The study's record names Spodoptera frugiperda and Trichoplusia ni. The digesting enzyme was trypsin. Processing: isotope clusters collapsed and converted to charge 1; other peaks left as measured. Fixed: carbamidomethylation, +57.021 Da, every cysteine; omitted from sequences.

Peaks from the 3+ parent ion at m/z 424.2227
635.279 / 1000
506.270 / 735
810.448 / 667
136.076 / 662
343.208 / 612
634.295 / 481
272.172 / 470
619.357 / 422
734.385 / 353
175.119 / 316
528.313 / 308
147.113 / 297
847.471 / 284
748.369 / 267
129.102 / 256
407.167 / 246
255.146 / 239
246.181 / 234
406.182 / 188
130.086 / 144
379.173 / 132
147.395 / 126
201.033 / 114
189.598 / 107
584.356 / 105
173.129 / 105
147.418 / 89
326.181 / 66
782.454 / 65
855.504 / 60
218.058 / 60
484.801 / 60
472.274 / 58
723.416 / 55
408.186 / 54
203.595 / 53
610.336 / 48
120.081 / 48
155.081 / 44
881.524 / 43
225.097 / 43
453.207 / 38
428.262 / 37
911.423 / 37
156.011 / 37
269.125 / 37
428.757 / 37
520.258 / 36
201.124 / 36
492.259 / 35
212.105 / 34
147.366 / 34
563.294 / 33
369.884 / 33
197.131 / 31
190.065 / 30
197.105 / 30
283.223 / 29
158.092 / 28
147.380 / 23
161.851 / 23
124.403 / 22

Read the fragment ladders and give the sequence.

The neutral mass is 1269.646 Da for the 3+ precursor at m/z 424.2227.

Series: y; read from: C-terminus; start: water plus a proton (19.018):
y1 175.119: +156.101 = R
y2 272.172: +97.053 = P
y3 343.208: +71.036 = A
y4 506.270: +163.062 = Y
y5 619.357: +113.087 = L/I
y6 734.385: +115.028 = D
y7 847.471: +113.086 = L/I
Whole peptide (MH+) minus the last y ion: 423.18 = a gap (residues unknown)

Partial sequence: <423.18>LDLYAPR. Leu and Ile weigh the same, so both are written L.

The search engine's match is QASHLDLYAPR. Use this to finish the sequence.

The gap of 423.18 is QASH, calculated 423.187.
Total: 1269.647 Da calculated, 1269.646 Da from the precursor.

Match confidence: 0.99
Labelled peaks: {"y1": 175.119, "y2": 272.172, "y3": 343.208, "y4": 506.270, "y5": 619.357, "y6": 734.385, "y7": 847.471, "y1-NH3": 158.092, "y2-NH3": 255.146, "y3-NH3": 326.181, "y10-NH3++": 563.294, "b3-H2O": 269.125, "b4-H2O": 406.182, "b4-NH3": 407.167, "b4-H2O++": 203.595, "b5-NH3": 520.258, "b6-H2O": 634.295, "b6-NH3": 635.279, "b7-NH3": 748.369, "b8-NH3": 911.423, "int(SH-CO)": 197.105, "int(SH)": 225.097, "int(SHLD)": 453.207, "imm(Y)": 136.076}